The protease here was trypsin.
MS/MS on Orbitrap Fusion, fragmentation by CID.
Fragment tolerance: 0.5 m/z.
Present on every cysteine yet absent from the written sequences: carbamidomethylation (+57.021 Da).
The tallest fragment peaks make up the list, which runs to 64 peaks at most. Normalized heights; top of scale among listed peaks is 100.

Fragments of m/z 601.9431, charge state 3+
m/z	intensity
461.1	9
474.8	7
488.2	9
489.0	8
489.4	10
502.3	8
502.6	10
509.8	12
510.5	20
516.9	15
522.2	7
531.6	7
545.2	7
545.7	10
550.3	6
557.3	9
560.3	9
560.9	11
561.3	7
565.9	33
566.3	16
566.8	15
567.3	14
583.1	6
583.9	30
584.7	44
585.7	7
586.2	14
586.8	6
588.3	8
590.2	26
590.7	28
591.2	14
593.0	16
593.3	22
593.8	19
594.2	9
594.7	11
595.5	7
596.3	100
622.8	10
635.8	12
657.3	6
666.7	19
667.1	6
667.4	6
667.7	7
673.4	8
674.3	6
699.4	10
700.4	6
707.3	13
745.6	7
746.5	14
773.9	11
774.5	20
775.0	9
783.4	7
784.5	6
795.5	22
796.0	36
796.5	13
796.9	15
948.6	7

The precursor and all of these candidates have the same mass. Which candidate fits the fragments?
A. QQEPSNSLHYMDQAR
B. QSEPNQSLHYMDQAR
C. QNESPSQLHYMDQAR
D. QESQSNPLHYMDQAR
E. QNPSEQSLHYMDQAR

D
Matching b and y ions: 7 for A, 6 for B, 6 for C, 11 for D and 6 for E.

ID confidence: high, 99%
Assignments: y4 = 489.4, b5 = 560.3, y9++ = 565.9, b10-H2O++ = 583.9, b10++ = 593.0, parent-H2O+++ = 596.3, y10++ = 622.8, y13++ = 773.9, y6 = 783.4